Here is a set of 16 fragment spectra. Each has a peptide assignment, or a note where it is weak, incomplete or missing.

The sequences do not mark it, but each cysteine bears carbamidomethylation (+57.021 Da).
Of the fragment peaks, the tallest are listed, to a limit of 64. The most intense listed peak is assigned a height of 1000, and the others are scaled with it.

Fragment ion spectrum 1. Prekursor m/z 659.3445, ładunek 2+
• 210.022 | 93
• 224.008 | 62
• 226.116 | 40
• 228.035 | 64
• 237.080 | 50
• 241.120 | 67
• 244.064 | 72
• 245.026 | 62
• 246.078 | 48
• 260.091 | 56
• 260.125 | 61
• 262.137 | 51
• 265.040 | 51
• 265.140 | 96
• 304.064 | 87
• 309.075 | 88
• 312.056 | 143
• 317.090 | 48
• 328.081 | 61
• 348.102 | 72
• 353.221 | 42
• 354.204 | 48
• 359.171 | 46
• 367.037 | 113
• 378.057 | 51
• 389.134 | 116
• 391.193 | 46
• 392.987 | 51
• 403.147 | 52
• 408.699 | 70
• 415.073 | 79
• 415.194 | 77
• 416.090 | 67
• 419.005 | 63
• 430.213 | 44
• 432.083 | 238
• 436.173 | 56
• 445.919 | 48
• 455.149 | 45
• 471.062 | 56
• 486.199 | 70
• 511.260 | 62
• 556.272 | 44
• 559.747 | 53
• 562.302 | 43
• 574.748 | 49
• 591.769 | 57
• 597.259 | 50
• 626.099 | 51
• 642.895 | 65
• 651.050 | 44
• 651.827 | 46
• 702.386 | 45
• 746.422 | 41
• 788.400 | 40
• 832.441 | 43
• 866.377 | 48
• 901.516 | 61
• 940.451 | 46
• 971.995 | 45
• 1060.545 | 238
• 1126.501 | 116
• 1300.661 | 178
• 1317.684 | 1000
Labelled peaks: [(241.120, "b2-NH3"), (353.221, "b3-H2O"), (354.204, "b3-NH3"), (408.699, "b7++"), (702.386, "y6"), (1060.545, "y9"), (1317.684, "precursor")]
Top hit: KELMNAELQNK
Confidence: fairly high, 90%
Residues the ladder does not order: K1-E2, L3-N5, A6-E7, L8-K11

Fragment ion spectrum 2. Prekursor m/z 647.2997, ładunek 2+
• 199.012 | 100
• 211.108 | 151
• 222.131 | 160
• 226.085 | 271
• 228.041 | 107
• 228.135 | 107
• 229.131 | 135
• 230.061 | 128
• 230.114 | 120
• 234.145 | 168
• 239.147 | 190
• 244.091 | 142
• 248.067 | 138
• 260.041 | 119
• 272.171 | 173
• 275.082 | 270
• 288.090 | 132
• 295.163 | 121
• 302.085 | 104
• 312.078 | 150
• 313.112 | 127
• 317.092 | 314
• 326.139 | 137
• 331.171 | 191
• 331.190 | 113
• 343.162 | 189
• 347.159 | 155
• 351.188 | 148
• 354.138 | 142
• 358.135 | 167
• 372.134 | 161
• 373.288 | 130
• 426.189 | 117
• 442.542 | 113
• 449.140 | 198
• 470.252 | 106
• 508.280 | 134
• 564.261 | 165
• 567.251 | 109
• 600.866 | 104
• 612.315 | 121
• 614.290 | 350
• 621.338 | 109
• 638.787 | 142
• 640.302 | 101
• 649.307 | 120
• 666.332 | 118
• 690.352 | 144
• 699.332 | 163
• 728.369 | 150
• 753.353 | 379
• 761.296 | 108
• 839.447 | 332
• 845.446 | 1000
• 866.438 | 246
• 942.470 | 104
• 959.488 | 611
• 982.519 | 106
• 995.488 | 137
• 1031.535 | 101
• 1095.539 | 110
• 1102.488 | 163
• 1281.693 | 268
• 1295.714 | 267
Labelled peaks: [(234.145, "y2"), (317.092, "b3-H2O"), (372.134, "int(CNP)"), (449.140, "b4"), (638.787, "precursor-NH3++"), (761.296, "b7"), (845.446, "y7"), (942.470, "y8-NH3"), (959.488, "y8"), (1102.488, "y9-NH3")]
Top hit: SSCNPTNLWSK
Confidence: fairly high, 90%
Residues the ladder does not order: S1-C3, P5-N7, L8-W9, S10-K11

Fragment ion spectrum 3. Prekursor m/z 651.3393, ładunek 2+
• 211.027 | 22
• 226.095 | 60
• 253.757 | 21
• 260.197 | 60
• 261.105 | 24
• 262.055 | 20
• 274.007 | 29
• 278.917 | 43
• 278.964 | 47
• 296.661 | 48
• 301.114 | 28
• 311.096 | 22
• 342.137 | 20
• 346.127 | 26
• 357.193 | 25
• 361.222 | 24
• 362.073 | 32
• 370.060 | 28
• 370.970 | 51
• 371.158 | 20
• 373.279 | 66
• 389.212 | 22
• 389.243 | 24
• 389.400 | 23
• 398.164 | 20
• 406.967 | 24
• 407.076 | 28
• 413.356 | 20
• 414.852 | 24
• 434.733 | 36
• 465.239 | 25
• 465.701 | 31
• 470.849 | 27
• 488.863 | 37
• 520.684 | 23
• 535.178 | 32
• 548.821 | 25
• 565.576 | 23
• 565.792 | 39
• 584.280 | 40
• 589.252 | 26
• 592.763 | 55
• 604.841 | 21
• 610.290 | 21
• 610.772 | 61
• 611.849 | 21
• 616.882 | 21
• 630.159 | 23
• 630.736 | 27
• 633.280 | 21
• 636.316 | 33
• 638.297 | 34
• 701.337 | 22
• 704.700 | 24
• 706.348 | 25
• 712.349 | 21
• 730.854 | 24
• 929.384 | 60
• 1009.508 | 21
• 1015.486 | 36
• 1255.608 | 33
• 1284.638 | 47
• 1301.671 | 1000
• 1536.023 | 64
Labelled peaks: [(260.197, "y2"), (373.279, "y3"), (584.280, "b5"), (929.384, "b8"), (1301.671, "precursor")]
Top hit: NRSPEESELLK
Confidence: fairly high, 90%
Residues the ladder does not order: N1-E5, E6-E8, L10-K11

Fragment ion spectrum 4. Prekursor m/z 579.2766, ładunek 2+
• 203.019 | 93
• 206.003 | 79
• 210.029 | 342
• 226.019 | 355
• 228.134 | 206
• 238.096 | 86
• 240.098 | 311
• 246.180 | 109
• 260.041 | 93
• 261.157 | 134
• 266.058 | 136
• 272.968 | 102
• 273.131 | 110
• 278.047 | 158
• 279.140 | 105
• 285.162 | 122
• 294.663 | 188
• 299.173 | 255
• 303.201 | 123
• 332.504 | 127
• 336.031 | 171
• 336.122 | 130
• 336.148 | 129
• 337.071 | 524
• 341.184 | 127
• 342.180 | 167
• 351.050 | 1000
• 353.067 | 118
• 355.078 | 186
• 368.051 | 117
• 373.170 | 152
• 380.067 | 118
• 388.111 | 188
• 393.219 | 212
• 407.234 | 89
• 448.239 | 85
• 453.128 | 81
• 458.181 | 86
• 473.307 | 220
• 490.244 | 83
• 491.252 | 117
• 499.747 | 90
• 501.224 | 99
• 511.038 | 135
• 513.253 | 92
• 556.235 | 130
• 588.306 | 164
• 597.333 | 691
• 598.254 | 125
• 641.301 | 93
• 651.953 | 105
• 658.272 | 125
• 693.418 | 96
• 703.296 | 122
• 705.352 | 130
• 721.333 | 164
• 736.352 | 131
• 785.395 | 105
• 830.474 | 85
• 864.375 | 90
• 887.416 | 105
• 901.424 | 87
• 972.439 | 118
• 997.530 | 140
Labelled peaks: [(240.098, "b2"), (246.180, "y2"), (303.201, "y3"), (393.219, "y8-H2O++"), (453.128, "b4-NH3"), (473.307, "y5"), (901.424, "y9-NH3")]
Top hit: [Gln->pyro-Glu]-QQDDTNGLGVK
Confidence: fairly high, 90%
Residues the ladder does not order: Q1-Q2, D3-N6, G7-L8, V10-K11

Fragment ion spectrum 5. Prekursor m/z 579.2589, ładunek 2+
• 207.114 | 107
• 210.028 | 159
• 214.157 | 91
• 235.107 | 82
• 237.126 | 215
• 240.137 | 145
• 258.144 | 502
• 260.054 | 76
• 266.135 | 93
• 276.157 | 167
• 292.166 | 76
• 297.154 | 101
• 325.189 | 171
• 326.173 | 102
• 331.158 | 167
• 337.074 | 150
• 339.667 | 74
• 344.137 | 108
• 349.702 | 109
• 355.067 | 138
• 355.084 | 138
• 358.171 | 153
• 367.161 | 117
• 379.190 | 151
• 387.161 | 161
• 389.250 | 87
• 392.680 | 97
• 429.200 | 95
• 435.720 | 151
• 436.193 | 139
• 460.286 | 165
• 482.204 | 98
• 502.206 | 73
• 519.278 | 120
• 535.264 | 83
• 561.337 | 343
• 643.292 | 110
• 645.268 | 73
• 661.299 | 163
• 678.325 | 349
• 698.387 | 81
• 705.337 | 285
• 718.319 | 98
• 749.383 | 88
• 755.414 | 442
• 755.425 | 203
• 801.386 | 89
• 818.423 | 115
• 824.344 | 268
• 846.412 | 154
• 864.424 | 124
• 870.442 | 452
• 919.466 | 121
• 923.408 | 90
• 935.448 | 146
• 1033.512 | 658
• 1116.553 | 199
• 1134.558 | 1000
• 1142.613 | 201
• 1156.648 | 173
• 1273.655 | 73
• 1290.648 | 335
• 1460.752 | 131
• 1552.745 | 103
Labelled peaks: [(207.114, "a2"), (235.107, "b2"), (436.193, "y3"), (535.264, "y4"), (824.344, "y6"), (923.408, "y7")]
Top hit: SFVCEVCTR
Confidence: fairly high, 90%
Residues the ladder does not order: S1-F2, C4-E5, C7-R9

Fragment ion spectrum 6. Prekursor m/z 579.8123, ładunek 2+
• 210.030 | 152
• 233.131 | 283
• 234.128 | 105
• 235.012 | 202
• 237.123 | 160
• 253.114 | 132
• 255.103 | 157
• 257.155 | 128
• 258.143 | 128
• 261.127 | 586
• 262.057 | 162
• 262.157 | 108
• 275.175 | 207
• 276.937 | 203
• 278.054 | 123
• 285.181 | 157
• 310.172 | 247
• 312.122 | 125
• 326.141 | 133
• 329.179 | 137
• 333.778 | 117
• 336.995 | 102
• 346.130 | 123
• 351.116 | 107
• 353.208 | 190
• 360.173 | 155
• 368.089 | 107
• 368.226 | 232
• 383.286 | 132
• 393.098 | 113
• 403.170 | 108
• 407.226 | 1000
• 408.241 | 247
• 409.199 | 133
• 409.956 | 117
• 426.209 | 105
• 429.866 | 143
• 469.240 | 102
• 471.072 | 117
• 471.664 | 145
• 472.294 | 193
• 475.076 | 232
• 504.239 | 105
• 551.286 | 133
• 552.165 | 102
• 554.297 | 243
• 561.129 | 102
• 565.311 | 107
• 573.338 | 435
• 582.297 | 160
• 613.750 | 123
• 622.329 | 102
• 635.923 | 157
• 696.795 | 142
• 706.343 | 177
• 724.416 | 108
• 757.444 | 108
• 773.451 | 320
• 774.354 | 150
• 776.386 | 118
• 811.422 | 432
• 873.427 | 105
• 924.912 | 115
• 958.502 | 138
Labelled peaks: [(310.172, "y2"), (407.226, "y3"), (554.297, "y4"), (724.416, "y6"), (811.422, "y7"), (958.502, "y8")]
Top hit: SIFSGLFPYK
Confidence: high, 99%
Residues the ladder does not order: S1-I2, G5-L6, Y9-K10

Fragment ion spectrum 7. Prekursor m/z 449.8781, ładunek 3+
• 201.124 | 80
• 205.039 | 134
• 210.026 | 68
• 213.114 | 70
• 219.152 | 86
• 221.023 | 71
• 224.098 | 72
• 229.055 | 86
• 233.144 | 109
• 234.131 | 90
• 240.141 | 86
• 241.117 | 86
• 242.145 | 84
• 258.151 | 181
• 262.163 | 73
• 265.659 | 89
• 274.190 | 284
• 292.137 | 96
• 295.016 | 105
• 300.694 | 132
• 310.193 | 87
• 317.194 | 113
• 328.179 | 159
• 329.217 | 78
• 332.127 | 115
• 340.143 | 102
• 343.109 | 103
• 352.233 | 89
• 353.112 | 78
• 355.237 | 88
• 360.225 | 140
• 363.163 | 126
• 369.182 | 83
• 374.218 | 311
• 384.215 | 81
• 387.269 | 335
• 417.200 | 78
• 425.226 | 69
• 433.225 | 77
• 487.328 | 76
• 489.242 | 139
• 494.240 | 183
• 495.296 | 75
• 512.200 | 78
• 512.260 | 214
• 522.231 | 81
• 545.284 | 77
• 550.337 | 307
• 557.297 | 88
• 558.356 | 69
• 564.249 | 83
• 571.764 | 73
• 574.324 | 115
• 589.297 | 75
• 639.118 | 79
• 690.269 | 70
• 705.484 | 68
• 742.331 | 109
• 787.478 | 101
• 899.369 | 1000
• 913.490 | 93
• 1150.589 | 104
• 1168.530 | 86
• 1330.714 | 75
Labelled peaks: [(274.190, "y2"), (387.269, "y3"), (550.337, "y4")]
Top hit: KFCSDCYLVR
Confidence: fairly high, 90%
Residues the ladder does not order: K1-C6, V9-R10

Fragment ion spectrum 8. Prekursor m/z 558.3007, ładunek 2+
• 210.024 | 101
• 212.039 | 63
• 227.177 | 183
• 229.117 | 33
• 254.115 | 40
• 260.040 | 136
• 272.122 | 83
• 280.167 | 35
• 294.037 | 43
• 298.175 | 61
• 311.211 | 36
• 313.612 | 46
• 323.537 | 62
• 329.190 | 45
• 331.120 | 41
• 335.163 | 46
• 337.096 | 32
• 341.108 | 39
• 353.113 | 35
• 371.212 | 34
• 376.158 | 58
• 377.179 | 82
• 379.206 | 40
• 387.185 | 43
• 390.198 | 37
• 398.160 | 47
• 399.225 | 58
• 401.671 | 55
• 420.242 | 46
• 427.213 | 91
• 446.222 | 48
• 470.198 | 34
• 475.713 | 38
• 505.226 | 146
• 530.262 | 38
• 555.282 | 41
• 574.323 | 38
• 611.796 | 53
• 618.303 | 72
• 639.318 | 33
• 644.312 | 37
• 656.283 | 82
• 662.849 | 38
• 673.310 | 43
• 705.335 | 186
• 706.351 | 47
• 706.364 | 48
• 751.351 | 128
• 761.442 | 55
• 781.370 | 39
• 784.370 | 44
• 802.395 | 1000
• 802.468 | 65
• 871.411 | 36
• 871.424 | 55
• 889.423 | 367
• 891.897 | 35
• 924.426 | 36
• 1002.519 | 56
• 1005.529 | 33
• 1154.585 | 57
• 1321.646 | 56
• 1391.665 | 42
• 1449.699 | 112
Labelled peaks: [(227.177, "b2"), (254.115, "int(SPS-H2O)"), (272.122, "int(SPS)"), (280.167, "int(LSP-H2O)"), (298.175, "int(LSP)"), (505.226, "y4"), (618.303, "y5"), (705.335, "y6"), (784.370, "y7-H2O"), (802.395, "y7"), (871.411, "y8-H2O"), (889.423, "y8"), (1002.519, "y9")]
Top hit: LLSPSIENDK
Confidence: high, 99%
Residues the ladder does not order: E7-K10

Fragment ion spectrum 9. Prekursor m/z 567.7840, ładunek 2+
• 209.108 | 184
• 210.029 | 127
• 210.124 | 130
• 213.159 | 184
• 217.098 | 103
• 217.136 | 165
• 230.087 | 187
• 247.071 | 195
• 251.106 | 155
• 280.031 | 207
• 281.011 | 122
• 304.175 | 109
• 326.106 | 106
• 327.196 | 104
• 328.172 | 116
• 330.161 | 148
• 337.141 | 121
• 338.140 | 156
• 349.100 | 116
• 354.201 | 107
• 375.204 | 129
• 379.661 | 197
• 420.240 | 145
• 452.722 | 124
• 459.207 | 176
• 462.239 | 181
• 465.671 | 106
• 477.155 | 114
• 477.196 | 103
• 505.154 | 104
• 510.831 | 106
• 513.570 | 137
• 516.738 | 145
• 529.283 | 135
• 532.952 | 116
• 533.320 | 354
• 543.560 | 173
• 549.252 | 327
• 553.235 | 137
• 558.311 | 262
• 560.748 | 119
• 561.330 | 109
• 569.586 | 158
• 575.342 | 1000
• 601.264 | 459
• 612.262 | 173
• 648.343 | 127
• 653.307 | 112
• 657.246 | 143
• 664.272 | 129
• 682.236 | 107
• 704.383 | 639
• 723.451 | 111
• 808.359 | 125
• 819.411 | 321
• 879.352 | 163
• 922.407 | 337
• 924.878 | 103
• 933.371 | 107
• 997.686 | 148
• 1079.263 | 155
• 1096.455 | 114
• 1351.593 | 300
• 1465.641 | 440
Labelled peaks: [(213.159, "b2"), (375.204, "y3"), (462.239, "y4"), (648.343, "y6"), (808.359, "y7"), (922.407, "y8")]
Top hit: LVNCSVSEAR
Confidence: fairly high, 90%
Residues the ladder does not order: L1-V2, S5-V6, E8-R10

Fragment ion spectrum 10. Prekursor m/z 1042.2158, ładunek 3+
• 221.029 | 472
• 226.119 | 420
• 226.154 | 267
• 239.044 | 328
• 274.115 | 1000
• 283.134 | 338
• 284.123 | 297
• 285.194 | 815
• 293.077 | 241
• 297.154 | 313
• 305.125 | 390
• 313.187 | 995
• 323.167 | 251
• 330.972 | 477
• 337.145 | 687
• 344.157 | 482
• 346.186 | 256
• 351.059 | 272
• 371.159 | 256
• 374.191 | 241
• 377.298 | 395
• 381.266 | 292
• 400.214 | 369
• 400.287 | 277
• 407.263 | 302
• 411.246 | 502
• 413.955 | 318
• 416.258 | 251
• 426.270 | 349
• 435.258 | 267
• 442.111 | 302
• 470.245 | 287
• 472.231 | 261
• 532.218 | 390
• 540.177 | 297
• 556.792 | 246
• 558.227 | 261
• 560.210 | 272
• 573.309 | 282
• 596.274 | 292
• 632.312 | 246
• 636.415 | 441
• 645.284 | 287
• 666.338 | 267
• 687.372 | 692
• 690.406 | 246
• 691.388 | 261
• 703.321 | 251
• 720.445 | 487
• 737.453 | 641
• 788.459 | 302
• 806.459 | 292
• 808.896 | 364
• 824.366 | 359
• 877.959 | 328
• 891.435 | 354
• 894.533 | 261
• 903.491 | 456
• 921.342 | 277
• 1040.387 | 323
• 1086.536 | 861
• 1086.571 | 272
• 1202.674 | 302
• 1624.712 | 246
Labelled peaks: [(285.194, "a4"), (313.187, "b4"), (636.415, "b7"), (687.372, "y7"), (737.453, "b8"), (1086.571, "y11")]
Top hit: AGALPILTSLAETASGQMLNVNADVAAGELAR
Confidence: low, 60%

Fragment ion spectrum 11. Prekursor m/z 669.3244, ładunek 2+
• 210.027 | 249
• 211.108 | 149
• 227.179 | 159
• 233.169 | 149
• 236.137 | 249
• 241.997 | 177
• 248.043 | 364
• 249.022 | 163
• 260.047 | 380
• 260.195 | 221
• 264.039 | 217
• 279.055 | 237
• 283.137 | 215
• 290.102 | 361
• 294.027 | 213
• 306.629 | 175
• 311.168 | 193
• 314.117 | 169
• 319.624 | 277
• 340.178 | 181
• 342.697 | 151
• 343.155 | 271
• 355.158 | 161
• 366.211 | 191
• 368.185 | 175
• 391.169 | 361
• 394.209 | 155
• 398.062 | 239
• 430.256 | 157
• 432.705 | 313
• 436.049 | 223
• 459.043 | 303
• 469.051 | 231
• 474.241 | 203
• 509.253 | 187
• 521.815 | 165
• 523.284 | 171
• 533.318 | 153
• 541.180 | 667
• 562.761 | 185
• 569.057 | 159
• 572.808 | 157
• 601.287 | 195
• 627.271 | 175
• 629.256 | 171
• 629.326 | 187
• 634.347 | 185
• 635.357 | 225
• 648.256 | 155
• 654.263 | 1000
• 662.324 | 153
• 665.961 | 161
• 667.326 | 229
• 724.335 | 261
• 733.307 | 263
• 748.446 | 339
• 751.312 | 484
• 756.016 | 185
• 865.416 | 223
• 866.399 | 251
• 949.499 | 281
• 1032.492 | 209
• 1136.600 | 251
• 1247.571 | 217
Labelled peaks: [(368.185, "y6++"), (432.705, "y7++"), (474.241, "b4"), (1032.492, "b9")]
Top hit: VMSRERGESMR
Confidence: fairly high, 90%
Residues the ladder does not order: V1-R4, R6-S9, M10-R11

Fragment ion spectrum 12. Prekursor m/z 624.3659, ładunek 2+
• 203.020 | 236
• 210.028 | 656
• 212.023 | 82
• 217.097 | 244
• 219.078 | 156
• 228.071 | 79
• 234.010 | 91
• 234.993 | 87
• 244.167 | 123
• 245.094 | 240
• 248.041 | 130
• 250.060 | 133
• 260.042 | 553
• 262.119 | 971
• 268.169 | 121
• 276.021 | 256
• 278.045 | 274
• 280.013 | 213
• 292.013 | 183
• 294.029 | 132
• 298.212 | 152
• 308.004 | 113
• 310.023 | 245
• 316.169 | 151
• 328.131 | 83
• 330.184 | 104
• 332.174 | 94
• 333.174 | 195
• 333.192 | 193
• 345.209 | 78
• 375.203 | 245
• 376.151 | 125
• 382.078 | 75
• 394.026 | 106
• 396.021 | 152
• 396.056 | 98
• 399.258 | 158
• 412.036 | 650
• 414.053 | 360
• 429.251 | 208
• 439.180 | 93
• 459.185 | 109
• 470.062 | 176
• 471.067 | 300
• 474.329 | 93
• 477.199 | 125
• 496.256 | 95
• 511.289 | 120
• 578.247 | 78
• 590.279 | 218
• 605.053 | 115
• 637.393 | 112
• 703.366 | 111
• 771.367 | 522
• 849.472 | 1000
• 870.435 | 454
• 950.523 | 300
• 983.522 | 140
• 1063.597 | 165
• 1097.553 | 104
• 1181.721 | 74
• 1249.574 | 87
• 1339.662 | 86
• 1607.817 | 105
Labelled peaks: [(298.212, "b3"), (399.258, "b4"), (474.329, "y4"), (637.393, "y5"), (849.472, "y7"), (950.523, "y8"), (1063.597, "y9")]
Top hit: AIITPDYTLIK
Confidence: fairly high, 90%
Residues the ladder does not order: A1-I2, P5-D6, T8-K11

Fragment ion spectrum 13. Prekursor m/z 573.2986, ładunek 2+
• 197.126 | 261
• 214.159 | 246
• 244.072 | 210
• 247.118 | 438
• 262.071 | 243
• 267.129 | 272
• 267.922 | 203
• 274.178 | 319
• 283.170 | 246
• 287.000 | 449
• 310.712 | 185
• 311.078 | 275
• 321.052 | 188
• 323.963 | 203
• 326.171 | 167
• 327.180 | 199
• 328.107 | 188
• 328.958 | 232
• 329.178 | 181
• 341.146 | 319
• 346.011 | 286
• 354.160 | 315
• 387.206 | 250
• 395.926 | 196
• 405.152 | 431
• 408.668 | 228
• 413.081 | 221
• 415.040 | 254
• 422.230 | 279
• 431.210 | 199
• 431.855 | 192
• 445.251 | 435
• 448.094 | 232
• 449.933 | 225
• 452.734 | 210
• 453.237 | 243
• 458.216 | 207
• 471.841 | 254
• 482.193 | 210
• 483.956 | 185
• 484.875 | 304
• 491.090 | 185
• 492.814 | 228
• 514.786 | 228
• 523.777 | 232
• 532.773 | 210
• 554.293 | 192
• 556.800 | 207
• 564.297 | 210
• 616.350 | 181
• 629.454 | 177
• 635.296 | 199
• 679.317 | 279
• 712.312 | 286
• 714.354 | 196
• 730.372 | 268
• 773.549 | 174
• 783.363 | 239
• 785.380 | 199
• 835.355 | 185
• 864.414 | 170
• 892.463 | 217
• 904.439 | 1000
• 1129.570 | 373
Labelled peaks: [(214.159, "a2"), (329.178, "b3"), (452.734, "y8++"), (453.237, "y8++ isotope"), (564.297, "precursor-H2O++"), (616.350, "y5"), (730.372, "y6"), (904.439, "y8")]
Top hit: QISSNNDIVR
Confidence: fairly high, 90%
Residues the ladder does not order: Q1-I2, N6-R10

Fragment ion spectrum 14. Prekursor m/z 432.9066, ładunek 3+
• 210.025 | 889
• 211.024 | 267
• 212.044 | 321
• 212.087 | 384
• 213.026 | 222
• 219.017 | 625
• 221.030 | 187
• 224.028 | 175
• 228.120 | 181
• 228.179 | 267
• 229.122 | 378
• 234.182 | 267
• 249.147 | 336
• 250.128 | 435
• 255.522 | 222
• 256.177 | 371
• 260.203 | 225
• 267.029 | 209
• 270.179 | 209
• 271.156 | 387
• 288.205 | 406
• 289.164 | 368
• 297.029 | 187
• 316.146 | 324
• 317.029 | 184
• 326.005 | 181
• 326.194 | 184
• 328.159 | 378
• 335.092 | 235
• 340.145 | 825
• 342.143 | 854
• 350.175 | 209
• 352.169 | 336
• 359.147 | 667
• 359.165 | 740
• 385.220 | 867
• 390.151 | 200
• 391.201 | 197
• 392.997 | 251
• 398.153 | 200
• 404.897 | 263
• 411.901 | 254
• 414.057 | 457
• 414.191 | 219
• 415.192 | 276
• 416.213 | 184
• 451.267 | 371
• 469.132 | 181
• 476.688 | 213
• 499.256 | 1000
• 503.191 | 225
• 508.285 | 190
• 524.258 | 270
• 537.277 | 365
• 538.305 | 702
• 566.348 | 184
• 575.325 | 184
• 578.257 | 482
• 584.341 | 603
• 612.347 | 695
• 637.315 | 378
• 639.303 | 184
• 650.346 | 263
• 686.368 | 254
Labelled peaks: [(256.177, "b2"), (288.205, "y2"), (385.220, "b3"), (451.267, "y3"), (612.347, "b5")]
Top hit: RVENLFSYIR
Confidence: high, 99%
Residues the ladder does not order: R1-V2, N4-L5, F6-S7, I9-R10

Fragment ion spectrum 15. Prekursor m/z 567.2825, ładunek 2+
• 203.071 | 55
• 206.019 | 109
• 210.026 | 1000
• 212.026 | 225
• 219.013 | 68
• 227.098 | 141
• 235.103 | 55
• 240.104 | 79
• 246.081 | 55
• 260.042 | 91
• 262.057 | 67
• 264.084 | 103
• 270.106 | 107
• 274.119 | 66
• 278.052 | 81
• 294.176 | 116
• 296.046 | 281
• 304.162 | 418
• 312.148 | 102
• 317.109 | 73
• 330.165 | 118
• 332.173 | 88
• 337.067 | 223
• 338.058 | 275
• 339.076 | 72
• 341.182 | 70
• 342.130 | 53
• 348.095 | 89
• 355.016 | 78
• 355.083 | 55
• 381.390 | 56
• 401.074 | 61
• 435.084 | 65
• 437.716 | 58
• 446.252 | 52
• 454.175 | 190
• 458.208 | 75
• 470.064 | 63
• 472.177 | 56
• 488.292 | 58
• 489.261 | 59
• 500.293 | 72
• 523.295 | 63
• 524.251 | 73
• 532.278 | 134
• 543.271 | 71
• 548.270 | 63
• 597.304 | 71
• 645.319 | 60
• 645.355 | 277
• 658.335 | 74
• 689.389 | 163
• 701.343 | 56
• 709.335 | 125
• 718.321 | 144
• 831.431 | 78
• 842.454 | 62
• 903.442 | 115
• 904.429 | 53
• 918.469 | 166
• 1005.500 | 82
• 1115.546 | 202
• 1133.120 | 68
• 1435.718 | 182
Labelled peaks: [(304.162, "y2"), (472.177, "b4-NH3"), (532.278, "y4"), (645.355, "y5"), (831.431, "y6"), (918.469, "y7"), (1005.500, "y8")]
Top hit: QSSWILDER
Confidence: high, 99%
Residues the ladder does not order: L6-D7, E8-R9

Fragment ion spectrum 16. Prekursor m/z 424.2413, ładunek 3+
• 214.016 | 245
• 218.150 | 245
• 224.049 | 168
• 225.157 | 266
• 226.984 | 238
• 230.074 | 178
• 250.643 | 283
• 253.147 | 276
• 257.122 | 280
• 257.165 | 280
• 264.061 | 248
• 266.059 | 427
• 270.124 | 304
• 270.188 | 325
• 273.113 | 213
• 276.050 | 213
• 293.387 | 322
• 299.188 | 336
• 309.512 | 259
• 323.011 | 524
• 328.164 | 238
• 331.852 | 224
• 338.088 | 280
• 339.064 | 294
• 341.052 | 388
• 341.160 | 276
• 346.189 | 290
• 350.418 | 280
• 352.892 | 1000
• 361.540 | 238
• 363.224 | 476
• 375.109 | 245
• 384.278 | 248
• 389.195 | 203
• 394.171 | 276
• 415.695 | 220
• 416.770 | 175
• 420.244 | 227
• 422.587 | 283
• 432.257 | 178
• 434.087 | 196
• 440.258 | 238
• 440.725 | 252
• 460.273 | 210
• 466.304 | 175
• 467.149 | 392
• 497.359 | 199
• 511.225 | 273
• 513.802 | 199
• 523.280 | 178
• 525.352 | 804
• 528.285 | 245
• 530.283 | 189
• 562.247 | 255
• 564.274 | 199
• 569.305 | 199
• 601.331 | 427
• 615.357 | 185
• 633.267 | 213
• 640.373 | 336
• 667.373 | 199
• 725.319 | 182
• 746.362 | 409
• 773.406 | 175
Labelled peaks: [(218.150, "y2"), (273.113, "y5-NH3++"), (299.188, "b3"), (497.359, "a5"), (525.352, "b5"), (562.247, "y5"), (746.362, "y7")]
Top hit: RAALILADNDAK
Confidence: medium, 75%

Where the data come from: The specimen is from Saccharomyces cerevisiae. Cleavage enzyme: trypsin. The instrument in this experiment was impact II. Fragments with a clear isotope pattern were recalculated as singly charged ions.